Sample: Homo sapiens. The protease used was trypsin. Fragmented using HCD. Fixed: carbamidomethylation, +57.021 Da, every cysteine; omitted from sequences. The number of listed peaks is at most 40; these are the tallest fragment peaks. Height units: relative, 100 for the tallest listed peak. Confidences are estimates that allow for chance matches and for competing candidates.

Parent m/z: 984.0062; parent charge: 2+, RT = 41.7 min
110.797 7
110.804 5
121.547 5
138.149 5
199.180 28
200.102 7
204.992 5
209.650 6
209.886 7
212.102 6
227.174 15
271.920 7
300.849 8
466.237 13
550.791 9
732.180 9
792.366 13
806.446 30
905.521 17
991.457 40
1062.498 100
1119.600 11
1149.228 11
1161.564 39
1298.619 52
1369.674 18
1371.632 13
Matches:
#1 ILAQTAAHVAGAAYYYQR	90%
Modified residues: none
Formula: C90H135N25O25
Intensity explained: 76%
Protein match: Cyanocobalamin reductase / alkylcobalamin dealkylase (MMACHC, Q9Y4U1)
Taxon: Homo sapiens
Measured neutral mass: 1965.998 Da
Peaks accounted for: 199.180 a2 | 200.102 int. AQ | 227.174 b2 | 466.237 y3 | 792.366 y5 | 806.446 b8 | 905.521 b9 | 991.457 y8 | 1062.498 y9 | 1161.564 y10 | 1298.619 y11 | 1369.674 y12